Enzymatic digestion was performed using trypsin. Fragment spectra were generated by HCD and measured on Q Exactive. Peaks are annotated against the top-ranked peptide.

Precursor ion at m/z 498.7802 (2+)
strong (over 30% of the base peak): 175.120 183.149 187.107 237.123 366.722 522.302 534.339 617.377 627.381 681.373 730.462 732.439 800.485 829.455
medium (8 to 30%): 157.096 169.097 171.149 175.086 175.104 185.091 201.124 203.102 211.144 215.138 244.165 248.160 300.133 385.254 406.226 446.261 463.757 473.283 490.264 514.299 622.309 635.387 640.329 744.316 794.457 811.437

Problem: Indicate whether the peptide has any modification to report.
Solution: Yes, it has oxidation on M4.

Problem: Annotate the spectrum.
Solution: 175.12 [y1]; 534.34 [y4]; 681.37 [y5]; 730.46 [y6-CH4SO]; 617.38 [y5-CH4SO]; 794.46 [y6]; 490.26 [parent-NH3++]; 203.10 [b2]; 185.09 [b2-H2O]

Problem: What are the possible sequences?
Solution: TTLM[Oxidation]FVIR, probability 98%